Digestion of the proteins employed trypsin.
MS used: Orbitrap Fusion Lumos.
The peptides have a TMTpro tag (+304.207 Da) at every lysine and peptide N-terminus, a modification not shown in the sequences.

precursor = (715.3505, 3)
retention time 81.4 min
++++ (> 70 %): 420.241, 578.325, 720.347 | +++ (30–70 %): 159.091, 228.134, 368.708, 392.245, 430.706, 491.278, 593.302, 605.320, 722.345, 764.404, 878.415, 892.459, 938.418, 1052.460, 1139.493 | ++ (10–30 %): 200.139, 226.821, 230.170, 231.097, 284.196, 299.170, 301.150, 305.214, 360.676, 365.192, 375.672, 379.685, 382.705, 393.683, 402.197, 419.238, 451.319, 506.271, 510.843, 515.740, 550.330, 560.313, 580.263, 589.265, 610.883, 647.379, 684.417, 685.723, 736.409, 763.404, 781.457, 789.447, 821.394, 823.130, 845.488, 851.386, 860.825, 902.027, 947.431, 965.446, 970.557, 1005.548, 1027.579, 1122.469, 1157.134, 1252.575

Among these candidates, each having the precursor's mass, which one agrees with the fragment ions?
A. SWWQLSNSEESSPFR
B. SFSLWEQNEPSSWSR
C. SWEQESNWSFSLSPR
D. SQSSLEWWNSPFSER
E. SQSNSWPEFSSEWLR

Best fit: A

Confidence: 0.99
Annotated peaks:
- y3, 419.238
- y4, 506.271
- y5, 593.302
- y6, 722.345
- y7, 851.386
- y8, 938.418
- y9, 1052.460
- y10, 1139.493
- y11, 1252.575
- b1, 392.245
- b2, 578.325
- b3, 764.404
- b4, 892.459
- b5, 1005.548
- y10-17, 1122.469
- b2-18, 560.313
- a2, 550.330
- a3, 736.409
- internal-LSNS, 402.197
- W immonium, 159.091
- whole tag, 305.214
Further peaks fit a co-eluting peptide: DANDTGSTEVQVALLTAQINHLQGHFAEHKK (6+), giving y1 451.319, b2 491.278, b3 605.320, b4 720.347, b5 821.394, b6 878.415, b7 965.446